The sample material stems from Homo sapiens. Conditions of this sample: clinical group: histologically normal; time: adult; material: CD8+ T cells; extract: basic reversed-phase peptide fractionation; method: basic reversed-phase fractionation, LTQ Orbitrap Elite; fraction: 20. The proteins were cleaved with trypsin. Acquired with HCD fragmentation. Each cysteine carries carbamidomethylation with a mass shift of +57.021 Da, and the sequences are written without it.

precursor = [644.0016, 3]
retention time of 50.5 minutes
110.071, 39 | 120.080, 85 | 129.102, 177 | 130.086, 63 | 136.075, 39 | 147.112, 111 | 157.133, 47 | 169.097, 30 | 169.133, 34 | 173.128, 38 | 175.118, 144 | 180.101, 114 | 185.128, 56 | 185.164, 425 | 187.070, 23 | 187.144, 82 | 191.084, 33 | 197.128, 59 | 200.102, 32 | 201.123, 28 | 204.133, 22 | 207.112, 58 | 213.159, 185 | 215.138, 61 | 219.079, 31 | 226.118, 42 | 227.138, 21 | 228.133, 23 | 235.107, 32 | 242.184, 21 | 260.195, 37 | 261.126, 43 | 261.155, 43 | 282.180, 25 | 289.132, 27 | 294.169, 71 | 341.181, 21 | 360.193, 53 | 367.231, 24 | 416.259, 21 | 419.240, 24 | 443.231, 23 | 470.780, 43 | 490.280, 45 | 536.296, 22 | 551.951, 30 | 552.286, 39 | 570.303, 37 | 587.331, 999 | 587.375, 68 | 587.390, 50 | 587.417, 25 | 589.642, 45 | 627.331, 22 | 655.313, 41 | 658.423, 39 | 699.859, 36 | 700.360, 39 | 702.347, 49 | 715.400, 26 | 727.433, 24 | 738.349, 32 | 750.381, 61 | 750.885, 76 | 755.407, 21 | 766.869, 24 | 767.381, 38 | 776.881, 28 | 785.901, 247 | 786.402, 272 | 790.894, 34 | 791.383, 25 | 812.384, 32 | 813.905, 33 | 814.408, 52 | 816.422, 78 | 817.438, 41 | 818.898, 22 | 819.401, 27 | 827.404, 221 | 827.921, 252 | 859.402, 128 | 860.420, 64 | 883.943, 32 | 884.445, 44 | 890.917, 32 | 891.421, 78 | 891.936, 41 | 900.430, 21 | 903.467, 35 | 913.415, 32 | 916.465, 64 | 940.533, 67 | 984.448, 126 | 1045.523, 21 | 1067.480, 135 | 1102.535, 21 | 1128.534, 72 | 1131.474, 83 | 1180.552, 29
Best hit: VLM[+15.9949]ATNRPDTLDPALMR - 0.99
Monoisotopic mass: 1928.9812 Da | Explained intensity: 40% | Taxon: Homo sapiens | Measured neutral mass: 1928.983 Da | Order not fixed by the main ion series: V1-L2, N6-D12, L15-M16
Identified fragments:
y1+: 175.12
y3+: 419.24
y4+: 490.28
y5+: 587.33
y5++: 294.17
y12++: 699.86
y13++: 750.38
y14++: 785.90
b2+: 213.16
b3+: 360.19
y2-NH3+: 289.13
y5-NH3+: 570.30
b4-CH4SO+: 367.23
a2+: 185.16
int(PAL): 282.18
int(ATNR): 443.23
y12++ 13C: 700.36
y13++ 13C: 750.89
y14++ 13C: 786.40